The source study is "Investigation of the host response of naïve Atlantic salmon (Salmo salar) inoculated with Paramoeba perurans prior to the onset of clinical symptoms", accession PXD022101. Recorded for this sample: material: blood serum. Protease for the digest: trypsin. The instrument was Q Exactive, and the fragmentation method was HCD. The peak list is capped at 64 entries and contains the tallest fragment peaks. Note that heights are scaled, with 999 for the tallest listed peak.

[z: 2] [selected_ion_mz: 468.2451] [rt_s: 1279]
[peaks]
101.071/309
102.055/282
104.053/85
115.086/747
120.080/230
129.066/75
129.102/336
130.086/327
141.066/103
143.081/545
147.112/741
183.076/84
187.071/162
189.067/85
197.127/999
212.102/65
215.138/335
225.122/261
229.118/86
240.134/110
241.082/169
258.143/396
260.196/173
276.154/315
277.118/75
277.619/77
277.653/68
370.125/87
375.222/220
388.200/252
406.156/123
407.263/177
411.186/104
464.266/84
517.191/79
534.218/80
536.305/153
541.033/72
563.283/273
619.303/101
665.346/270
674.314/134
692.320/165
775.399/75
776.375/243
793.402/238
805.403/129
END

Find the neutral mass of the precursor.
Using (m/z − 1.00728) × 2, the mass is 934.476 Da.

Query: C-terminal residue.
Lysine [K].

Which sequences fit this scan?
1) AAQEEFIK: 0.99

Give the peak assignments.
101.07: imm(Q); 102.06: imm(E); 115.09: a2; 120.08: imm(F); 129.10: y1-H2O; 130.09: y1-NH3; 143.08: b2; 147.11: y1; 260.20: y2; 277.12: int. EF; 388.20: y6-H2O^2; 406.16: int. EEF; 407.26: y3; 534.22: int. QEEF; 536.31: y4; 665.35: y5; 775.40: y6-H2O; 776.38: y6-NH3; 793.40: y6
Likely also present: ELEGMVEK/2 at m/z 467.73, with 276.15: y2; 375.22: y3; 563.28: y5; 692.32: y6; 805.40: y7